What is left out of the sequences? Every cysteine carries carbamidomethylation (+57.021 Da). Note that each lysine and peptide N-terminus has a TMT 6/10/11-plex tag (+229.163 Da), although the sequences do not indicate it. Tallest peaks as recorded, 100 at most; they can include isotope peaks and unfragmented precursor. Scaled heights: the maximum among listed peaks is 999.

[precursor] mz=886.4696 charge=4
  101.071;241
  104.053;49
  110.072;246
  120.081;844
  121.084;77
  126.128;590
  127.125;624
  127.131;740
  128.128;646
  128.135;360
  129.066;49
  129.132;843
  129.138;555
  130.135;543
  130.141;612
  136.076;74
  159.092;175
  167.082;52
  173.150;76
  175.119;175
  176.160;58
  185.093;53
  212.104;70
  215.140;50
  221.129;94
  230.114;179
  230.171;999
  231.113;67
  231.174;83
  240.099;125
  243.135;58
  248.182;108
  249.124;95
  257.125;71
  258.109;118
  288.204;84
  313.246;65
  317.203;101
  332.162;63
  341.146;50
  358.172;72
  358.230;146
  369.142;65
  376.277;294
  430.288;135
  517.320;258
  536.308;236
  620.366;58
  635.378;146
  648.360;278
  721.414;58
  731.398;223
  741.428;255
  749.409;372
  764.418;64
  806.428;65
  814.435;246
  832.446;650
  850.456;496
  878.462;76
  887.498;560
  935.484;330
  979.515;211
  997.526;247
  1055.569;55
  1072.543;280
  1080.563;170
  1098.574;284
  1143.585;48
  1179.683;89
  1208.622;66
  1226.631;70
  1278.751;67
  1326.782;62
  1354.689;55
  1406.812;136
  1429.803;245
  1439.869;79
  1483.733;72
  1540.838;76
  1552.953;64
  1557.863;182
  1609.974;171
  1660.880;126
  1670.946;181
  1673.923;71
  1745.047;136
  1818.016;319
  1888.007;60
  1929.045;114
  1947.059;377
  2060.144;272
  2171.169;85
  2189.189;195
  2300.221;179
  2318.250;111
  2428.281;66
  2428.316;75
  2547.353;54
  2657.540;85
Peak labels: 376.277: y1 +K, 536.308: y2 +C, 635.378: y3 +V, 764.418: y4 +E, 878.462: y5 +N, 935.484: y6 +G, 1072.543: y7 +H, 1429.803: y8 +K, 1557.863: y9 +Q, 1670.946: y10 +L, 1818.016: y11 +F, 1947.059: y12 +E, 2060.144: y13 +I, 2189.189: y14 +E, 317.203: b1 +S, 430.288: b2 +I, 517.320: b3 +S, 648.360: b4 +M, 749.409: b5 +T, 850.456: b6 +T, 997.526: b7 +F, 1098.574: b8 +T, 1226.631: b9 +Q, 1354.689: b10 +Q, 1483.733: b11 +E, 1540.838: y9-NH3, 1929.045: y12-H2O, 2171.169: y14-H2O, 2300.221: y15-NH3, 2428.281: y16-NH3, 731.398: b5-H2O, 832.446: b6-H2O, 979.515: b7-H2O, 1080.563: b8-H2O, 1208.622: b9-H2O, 620.366: a4, 721.414: a5, 212.104: int(TQ-H2O), 215.140: int(EI-CO), 221.129: int(TF-CO), 230.114: int(TQ), 231.113: int(TF-H2O), 240.099: int(QE-H2O), 243.135: int(EI), 249.124: int(TF), 257.125: int(QQ), 258.109: int(QE), 358.172: int(TQQ), 101.071: Imm-Q, 104.053: Imm-M, 110.072: Imm-H, 120.081: Imm-F, 230.171: cleaved tag, 126.128: reporter ion, 127.125: reporter ion, 127.131: reporter ion, 128.128: reporter ion, 128.135: reporter ion, 129.132: reporter ion, 129.138: reporter ion, 130.135: reporter ion, 130.141: reporter ion, 121.084: Imm-F M+1, 231.174: cleaved tag M+1
Putative peptide: SISMTTFTQQEIEFLQKHGNEVCK, almost certain
Formula: C147[13C]12H255N36[15N]3O47S2
Monoisotopic mass: 3541.8518 Da
Explained intensity: 81%
Source protein: Arf-GAP domain and FG repeat-containing protein 1 (AGFG1, P52594)
Position in protein: 67-90
Species: Homo sapiens
Observed mass: 3541.849 Da

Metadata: Organism: Homo sapiens. Sample conditions: strain: iPSC line with NKX2-1 GFP and SFTPC tdTomato reporters; material: iPSC-derived alveolar epithelial type 2 cells; genotype: doxycycline-inducible KRAS G12D in AAVS1; extract: whole proteome; tmt mix: doxycycline vs vehicle. The digesting enzyme was trypsin. The instrument in this experiment was Q Exactive HF-X. Where isotope peaks gave a fragment's charge, it was converted to its singly charged m/z.